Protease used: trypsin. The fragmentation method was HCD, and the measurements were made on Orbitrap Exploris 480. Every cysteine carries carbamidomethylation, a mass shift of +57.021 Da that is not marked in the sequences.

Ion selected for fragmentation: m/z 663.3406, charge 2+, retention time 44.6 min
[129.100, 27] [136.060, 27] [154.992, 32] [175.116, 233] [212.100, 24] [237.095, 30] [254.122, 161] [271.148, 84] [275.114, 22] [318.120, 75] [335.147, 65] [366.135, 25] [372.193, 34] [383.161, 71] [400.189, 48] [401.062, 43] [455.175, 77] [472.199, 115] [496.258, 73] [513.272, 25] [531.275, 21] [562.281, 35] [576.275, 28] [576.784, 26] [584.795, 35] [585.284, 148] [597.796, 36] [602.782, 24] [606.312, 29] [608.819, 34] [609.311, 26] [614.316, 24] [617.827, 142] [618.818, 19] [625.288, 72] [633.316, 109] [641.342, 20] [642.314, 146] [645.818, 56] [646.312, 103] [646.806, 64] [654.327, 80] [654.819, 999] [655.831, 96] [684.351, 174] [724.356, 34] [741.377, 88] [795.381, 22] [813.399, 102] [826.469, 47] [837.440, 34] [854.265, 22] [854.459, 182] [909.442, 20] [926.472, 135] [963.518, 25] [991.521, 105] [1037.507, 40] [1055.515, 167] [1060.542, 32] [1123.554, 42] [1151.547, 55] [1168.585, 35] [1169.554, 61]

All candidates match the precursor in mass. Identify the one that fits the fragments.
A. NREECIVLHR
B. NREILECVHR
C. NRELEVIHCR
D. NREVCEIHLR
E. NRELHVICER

The peptide is NRELEVIHCR (C). b and y ions matched to peaks: 8 for A, 10 for B, 17 for C, 8 for D and 10 for E.

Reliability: 99%
Annotation:
y1: 175.116
y2: 335.147
y3: 472.199
y4: 585.284
y5: 684.351
y6: 813.399
y7: 926.472
y8: 1055.515
y9²⁺: 606.312
b2: 271.148
b3: 400.189
b4: 513.272
b5: 642.314
b6: 741.377
b7: 854.459
b8: 991.521
b8²⁺: 496.258
b9: 1151.547
b9²⁺: 576.275
y2-NH3: 318.120
y3-NH3: 455.175
y6-H2O: 795.381
y7-NH3: 909.442
y8-H2O: 1037.507
y9-NH3²⁺: 597.796
b2-NH3: 254.122
b3-NH3: 383.161
b5-NH3: 625.288
b6-NH3: 724.356
b7-NH3: 837.440
a3: 372.193
a5: 614.316
a7: 826.469
a8: 963.518
a9: 1123.554
precursor-H2O²⁺: 654.327
precursor-NH3²⁺: 654.819